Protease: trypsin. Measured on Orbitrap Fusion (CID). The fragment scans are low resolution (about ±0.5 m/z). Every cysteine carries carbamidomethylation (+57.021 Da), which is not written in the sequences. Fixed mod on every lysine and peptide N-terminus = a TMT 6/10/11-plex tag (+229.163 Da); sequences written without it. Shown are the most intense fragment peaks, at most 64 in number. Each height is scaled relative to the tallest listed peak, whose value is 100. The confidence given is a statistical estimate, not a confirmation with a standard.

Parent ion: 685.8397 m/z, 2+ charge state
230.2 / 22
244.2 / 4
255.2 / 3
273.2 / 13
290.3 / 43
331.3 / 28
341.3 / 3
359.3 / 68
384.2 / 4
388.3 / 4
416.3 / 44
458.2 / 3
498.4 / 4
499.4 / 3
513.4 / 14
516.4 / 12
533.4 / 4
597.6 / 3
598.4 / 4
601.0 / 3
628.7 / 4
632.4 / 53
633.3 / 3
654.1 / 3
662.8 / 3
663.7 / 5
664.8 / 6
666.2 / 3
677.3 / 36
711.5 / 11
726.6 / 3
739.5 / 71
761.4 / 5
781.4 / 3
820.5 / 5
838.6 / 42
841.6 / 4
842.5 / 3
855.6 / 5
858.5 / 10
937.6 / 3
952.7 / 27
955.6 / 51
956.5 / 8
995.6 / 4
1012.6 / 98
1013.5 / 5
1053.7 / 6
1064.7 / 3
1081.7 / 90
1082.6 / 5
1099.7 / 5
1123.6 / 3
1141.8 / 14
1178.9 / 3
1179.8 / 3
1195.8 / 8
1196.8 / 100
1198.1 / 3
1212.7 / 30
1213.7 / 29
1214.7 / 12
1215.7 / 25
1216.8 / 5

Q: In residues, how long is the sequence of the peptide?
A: Residue count: 10.

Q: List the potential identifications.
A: EGPPEVNEDR, probability 0.99

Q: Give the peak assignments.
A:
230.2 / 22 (none)
244.2 / 4 (none)
255.2 / 3 (none)
273.2 / 13 (y2-NH3)
290.3 / 43 (y2)
331.3 / 28 (a1)
341.3 / 3 (none)
359.3 / 68 (b1)
384.2 / 4 (none)
388.3 / 4 (a2)
416.3 / 44 (b2)
458.2 / 3 (none)
498.4 / 4 (none)
499.4 / 3 (none)
513.4 / 14 (b3)
516.4 / 12 (y4-NH3)
533.4 / 4 (y4)
597.6 / 3 (none)
598.4 / 4 (none)
601.0 / 3 (none)
628.7 / 4 (none)
632.4 / 53 (y5)
633.3 / 3 (y5 isotope)
654.1 / 3 (none)
662.8 / 3 (none)
663.7 / 5 (none)
664.8 / 6 (none)
666.2 / 3 (none)
677.3 / 36 (p-H2O++)
711.5 / 11 (a5)
726.6 / 3 (none)
739.5 / 71 (b5)
761.4 / 5 (y6)
781.4 / 3 (none)
820.5 / 5 (b6-H2O)
838.6 / 42 (b6)
841.6 / 4 (y7-NH3)
842.5 / 3 (none)
855.6 / 5 (none)
858.5 / 10 (y7)
937.6 / 3 (y8-H2O)
952.7 / 27 (b7)
955.6 / 51 (y8)
956.5 / 8 (y8 isotope)
995.6 / 4 (y9-NH3)
1012.6 / 98 (y9)
1013.5 / 5 (y9 isotope)
1053.7 / 6 (a8)
1064.7 / 3 (b8-NH3)
1081.7 / 90 (b8)
1082.6 / 5 (b8 isotope)
1099.7 / 5 (none)
1123.6 / 3 (none)
1141.8 / 14 (none)
1178.9 / 3 (none)
1179.8 / 3 (none)
1195.8 / 8 (none)
1196.8 / 100 (b9)
1198.1 / 3 (none)
1212.7 / 30 (none)
1213.7 / 29 (none)
1214.7 / 12 (none)
1215.7 / 25 (none)
1216.8 / 5 (none)